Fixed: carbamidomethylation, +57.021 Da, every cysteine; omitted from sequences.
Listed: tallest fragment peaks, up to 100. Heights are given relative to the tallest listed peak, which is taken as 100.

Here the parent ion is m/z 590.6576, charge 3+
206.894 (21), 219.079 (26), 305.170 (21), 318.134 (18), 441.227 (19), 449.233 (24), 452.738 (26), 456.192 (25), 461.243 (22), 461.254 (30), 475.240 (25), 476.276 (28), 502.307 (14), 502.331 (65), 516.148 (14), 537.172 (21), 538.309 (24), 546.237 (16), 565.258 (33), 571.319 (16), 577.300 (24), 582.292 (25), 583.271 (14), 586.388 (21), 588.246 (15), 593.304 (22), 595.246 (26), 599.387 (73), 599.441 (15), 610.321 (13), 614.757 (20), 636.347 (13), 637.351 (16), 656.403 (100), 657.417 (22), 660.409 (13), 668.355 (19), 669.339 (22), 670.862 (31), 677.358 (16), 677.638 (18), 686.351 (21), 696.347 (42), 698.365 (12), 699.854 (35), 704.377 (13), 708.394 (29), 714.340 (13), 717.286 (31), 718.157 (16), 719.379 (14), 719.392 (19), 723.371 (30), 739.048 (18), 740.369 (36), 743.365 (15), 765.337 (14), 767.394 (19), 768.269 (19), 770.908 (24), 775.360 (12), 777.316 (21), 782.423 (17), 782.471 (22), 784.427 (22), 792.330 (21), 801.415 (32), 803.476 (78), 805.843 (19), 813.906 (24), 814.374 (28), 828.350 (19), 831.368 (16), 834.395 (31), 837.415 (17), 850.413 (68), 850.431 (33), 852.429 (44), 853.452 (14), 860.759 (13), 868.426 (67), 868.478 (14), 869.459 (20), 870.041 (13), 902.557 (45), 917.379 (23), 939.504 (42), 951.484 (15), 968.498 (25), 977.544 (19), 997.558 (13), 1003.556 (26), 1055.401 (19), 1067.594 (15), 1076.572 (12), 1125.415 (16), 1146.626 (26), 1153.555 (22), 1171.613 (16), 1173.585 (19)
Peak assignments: 502.331 -> y4; 599.387 -> y5; 656.403 -> y6; 803.476 -> y7; 902.557 -> y8; 502.307 -> y9^2; 219.079 -> b2; 583.271 -> b5; 696.347 -> b6; 767.394 -> b7; 868.426 -> b8; 1171.613 -> b11; 565.258 -> b5-H2O; 850.431 -> b8-H2O; 577.300 -> b11-H2O^2; 668.355 -> a6
Possible sequences:
1. MSLHNLATVFGPTLLR 99%
Modifications: none
Monoisotopic mass: 1768.9658 Da
Error: -8.4 ppm
Explained intensity: 27%
Cleavages seen: 9 of 15
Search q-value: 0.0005

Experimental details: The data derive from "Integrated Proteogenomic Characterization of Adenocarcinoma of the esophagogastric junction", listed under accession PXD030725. Organism(s): Homo sapiens. Proteomic and phosphoproteomic profiling of esophagogastric junction adenocarcinoma tumors and paired normal adjacent tissues from patients. The design supports tumor versus normal adjacent tissue comparisons and comparison of proteomic subtypes among tumors. Sample details: material: esophagogastric junction tissue. The protease here was trypsin. Acquisition was done on autoflex.